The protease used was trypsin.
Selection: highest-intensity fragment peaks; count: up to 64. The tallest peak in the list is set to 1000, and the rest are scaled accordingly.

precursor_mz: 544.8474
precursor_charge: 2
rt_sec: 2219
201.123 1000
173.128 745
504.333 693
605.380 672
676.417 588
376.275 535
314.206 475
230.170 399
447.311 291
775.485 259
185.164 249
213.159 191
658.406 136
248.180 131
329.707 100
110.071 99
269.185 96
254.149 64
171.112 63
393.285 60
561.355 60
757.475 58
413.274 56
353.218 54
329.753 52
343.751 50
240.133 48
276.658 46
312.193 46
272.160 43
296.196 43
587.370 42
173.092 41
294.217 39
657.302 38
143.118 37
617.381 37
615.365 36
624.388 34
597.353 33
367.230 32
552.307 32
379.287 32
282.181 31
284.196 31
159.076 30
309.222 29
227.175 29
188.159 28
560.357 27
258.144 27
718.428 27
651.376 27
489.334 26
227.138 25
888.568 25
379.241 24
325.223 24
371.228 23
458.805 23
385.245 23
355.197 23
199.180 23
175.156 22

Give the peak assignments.
376.275 [y1 +K(tmt)], 447.311 [y2 +A], 504.333 [y3 +G], 605.380 [y4 +T], 676.417 [y5 +A], 775.485 [y6 +V], 888.568 [y7 +I], 201.123 [b2 +SI], 314.206 [b3 +I], 413.274 [b4 +V], 587.370 [y4-18], 658.406 [y5-18], 329.707 [y5-18^2], 757.475 [y6-18], 379.241 [y6-18^2], 296.196 [b3-18], 173.128 [a2], 143.118 [int. VA-28], 159.076 [int. TG], 171.112 [int. VA], 173.092 [int. AT], 185.164 [int. IV-28], 199.180 [int. II-28], 213.159 [int. IV], 227.175 [int. II], 254.149 [int. VAT-18], 272.160 [int. VAT], 284.196 [int. IVA], 385.245 [int. IVAT], 230.170 [cleaved tag]

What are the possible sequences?
SIIVATGAK(tmt) (0.99)